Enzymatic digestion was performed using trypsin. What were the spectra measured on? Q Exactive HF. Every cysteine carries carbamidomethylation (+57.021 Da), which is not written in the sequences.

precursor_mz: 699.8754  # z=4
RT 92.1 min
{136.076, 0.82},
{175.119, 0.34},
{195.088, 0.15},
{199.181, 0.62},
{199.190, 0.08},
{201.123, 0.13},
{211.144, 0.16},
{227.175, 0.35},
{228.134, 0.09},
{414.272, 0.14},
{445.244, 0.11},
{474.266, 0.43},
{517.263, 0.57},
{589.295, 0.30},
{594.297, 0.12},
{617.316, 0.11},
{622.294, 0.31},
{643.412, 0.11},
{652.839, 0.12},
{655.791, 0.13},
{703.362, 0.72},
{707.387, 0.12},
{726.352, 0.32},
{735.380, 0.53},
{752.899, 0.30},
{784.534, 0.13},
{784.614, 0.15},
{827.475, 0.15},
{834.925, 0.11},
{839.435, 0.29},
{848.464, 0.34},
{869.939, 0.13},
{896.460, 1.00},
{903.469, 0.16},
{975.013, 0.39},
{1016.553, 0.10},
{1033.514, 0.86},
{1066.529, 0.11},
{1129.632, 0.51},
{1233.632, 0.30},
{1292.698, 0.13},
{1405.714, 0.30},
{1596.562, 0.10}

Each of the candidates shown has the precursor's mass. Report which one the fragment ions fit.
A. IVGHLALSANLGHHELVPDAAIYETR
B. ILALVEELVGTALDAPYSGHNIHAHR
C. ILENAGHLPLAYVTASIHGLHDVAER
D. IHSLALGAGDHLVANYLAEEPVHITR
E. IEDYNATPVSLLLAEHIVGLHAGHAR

It's C: ILENAGHLPLAYVTASIHGLHDVAER. b and y ions with a match: 2 for A, 2 for B, 21 for C, 1 for D and 1 for E.

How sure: 99%
Fragment matches: 136.076 (Imm-Y), 175.119 (y_1), 195.088 (int. GH), 199.181 (a_2), 201.123 (int. VT), 211.144 (int. LP), 227.175 (b_2), 445.244 (int. PLAY), 474.266 (y_4), 517.263 (y_9(2+)), 589.295 (y_5), 617.316 (y_11(2+)), 652.839 (y_12(2+)), 703.362 (y_13(2+)), 707.387 (a_7), 726.352 (y_6), 735.380 (b_7), 752.899 (y_14(2+)), 839.435 (y_7), 848.464 (b_8), 869.939 (y_16(2+)), 896.460 (y_8), 975.013 (y_18(2+)), 1033.514 (y_9), 1129.632 (b_11), 1233.632 (y_11), 1292.698 (b_12), 1405.714 (y_13)